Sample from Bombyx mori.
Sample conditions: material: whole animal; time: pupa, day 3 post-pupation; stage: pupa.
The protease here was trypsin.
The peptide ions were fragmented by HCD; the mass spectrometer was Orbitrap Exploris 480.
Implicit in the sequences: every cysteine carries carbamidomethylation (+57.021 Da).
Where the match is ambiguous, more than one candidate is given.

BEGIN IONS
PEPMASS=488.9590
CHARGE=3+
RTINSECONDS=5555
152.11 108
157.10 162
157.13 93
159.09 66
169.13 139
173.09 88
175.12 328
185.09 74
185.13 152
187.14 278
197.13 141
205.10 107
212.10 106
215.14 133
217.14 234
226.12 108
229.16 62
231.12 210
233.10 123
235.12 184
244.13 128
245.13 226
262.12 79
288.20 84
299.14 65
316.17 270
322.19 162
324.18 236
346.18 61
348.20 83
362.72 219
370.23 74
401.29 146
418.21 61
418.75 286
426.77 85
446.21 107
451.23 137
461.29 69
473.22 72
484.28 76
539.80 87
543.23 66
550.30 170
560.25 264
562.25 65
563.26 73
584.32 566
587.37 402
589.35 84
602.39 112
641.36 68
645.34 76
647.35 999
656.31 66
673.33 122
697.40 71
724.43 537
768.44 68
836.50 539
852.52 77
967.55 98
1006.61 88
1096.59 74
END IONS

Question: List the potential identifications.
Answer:
#1 LTMLAVPHLIQTK (prob. 99%)

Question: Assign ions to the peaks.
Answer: 187.14 = a2, 197.13 = b2-H2O, 215.14 = b2, 346.18 = b3, 370.23 = y6(2+), 418.75 = y7(2+), 602.39 = y5, 836.50 = y7, 1006.61 = y9
Looks chimeric with: SPNFNIIAEDKHWLLR, charge 4, m/z 489.02; its peaks: 175.12 = y1, 185.09 = b2, 288.20 = y2, 299.14 = b3, 401.29 = y3, 446.21 = b4, 560.25 = b5, 587.37 = y4, 673.33 = b6, 724.43 = y5, 852.52 = y6, 967.55 = y7, 1096.59 = y8